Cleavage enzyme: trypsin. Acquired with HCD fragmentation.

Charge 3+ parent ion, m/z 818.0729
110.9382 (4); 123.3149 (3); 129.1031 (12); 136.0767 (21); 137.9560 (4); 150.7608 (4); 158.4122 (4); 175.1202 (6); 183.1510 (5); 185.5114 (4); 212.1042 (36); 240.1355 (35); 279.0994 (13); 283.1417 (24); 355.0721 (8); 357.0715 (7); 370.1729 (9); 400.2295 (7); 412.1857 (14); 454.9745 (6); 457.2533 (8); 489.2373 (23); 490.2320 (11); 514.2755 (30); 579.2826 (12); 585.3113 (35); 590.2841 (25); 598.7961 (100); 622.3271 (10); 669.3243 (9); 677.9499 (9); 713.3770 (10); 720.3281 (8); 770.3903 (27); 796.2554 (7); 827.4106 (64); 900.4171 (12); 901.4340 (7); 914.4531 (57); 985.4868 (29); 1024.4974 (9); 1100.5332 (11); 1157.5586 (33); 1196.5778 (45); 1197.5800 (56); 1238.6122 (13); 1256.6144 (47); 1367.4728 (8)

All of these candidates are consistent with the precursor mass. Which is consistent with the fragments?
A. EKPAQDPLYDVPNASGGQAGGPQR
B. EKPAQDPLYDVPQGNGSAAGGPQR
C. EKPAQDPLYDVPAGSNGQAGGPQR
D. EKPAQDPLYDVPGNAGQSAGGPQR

Chosen: A (EKPAQDPLYDVPNASGGQAGGPQR). b and y ions with a match: 16 for A, 12 for B, 13 for C and 11 for D.

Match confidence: firm, 99%
Assigned peaks: {"imm. Y": 136.0767, "y1+": 175.1202, "PN internal": 212.1042, "b2-H2O+": 240.1355, "YD internal": 279.0994, "PNA internal": 283.1417, "PNAS internal": 370.1729, "y3+": 400.2295, "PAQD internal": 412.1857, "y4+": 457.2533, "DPLY internal": 489.2373, "y5+": 514.2755, "b10++": 579.2826, "y6+": 585.3113, "y13-NH3++": 590.2841, "y13++": 598.7961, "PAQDPL internal": 622.3271, "b6+": 669.3243, "y7+": 713.3770, "y8+": 770.3903, "y9+": 827.4106, "y10+": 914.4531, "y11+": 985.4868, "b9-H2O+": 1024.4974, "b10+": 1157.5586, "y13+": 1196.5778, "y13+ isotope": 1197.5800, "b11-H2O+": 1238.6122, "b11+": 1256.6144}